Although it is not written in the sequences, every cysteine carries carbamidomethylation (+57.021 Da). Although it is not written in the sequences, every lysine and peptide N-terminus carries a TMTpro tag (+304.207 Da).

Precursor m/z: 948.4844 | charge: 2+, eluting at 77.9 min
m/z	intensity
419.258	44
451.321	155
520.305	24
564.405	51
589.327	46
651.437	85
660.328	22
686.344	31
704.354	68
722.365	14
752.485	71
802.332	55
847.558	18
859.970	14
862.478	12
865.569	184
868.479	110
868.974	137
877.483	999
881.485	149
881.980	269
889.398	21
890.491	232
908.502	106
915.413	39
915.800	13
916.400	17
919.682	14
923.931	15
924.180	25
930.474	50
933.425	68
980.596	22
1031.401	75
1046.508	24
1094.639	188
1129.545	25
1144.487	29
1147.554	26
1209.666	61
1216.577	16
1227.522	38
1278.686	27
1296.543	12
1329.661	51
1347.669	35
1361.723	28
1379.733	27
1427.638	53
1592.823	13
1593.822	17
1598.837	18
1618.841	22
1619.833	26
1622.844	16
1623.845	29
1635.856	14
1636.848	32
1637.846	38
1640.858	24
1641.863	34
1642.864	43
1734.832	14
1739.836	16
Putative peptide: NTS(ph)DNDLTSLK
Conf.: 98%
Modifications: phosphorylation on S3
Precursor error: +0.4 ppm
Bond coverage: 10 of 10
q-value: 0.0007
Protein match: AP2/ERF domain-containing protein PFD0985w (PFD0985w, Q8I1N6)
Species: Plasmodium falciparum
Order not fixed by the main ion series: none
Ions assigned: [(419.258, "b1"), (451.321, "y1"), (520.305, "b2"), (564.405, "y2"), (589.327, "b3-H3PO4"), (651.437, "y3"), (704.354, "b4-H3PO4"), (752.485, "y4"), (802.332, "b4"), (847.558, "y5-H2O"), (865.569, "y5"), (933.425, "b6-H3PO4"), (980.596, "y6"), (1031.401, "b6"), (1046.508, "b7-H3PO4"), (1094.639, "y7"), (1144.487, "b7"), (1147.554, "b8-H3PO4"), (1209.666, "y8"), (1227.522, "b8-H2O"), (1278.686, "y9-H3PO4"), (1347.669, "b10-H3PO4"), (1379.733, "y10-H3PO4"), (1427.638, "b10-H2O")]

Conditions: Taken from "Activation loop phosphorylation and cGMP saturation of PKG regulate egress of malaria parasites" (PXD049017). Source organism: Plasmodium falciparum 3D7. Experimental condition: strain: 3D7; material: schizonts; treatment: compound 2 for 2 h then washout for 15 min; extract: phosphopeptides (SMOAC TiO2 and Fe-NTA), high pH reversed-phase fraction; tmt mix: PKG-GFP control, pkg T695A and pkg T695E lines (rapamycin treated), 3 biological x 2 technical replicates; fraction: 4. Proteolysis: trypsin. Instrument = Orbitrap Eclipse; fragmentation = CID.